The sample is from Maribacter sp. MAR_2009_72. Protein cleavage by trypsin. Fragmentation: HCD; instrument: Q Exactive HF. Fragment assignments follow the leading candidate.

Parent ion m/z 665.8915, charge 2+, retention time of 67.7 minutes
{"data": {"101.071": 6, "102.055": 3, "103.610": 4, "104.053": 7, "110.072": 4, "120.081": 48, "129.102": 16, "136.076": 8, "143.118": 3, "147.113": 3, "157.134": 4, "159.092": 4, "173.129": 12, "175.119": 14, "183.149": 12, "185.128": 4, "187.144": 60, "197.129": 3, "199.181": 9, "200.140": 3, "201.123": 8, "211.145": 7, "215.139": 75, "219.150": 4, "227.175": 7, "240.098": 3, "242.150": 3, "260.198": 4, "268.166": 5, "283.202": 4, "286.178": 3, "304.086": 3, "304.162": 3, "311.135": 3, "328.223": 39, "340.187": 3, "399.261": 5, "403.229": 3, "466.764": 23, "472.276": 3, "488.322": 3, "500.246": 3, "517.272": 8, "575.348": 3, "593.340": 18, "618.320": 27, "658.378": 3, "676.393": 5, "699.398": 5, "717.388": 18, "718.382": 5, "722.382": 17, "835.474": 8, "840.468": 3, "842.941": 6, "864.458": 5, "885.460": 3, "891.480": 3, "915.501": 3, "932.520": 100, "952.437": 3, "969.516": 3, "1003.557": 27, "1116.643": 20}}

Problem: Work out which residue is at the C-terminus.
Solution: R (arginine).

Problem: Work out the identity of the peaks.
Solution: 102.055 = imm E; 120.081 = imm F; 157.134 = LA-CO internal; 175.119 = y1+; 183.149 = PI-CO internal; 185.128 = LA internal; 187.144 = a2+; 197.129 = b2-H2O+; 199.181 = IL-CO internal; 211.145 = PI internal; 215.139 = b2+; 227.175 = IL internal; 328.223 = b3+; 340.187 = PIE internal; 399.261 = b4+; 466.764 = y8++; 593.340 = y5+; 722.382 = y6+; 835.474 = y7+; 915.501 = y8-NH3+; 932.520 = y8+; 1003.557 = y9+; 1116.643 = y10+

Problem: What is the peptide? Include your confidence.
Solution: TILAPIEGITFR
ID confidence: 99%
Likely also present: SLTDKIGDKVQLVGDDLFVTNVER/4 at m/z 666.11, with 201.123 = b2+; 304.162 = y2+; 403.229 = y3+; 517.272 = y4+; 618.320 = y5+; 658.378 = b6+; 717.388 = y6+; 864.458 = y7+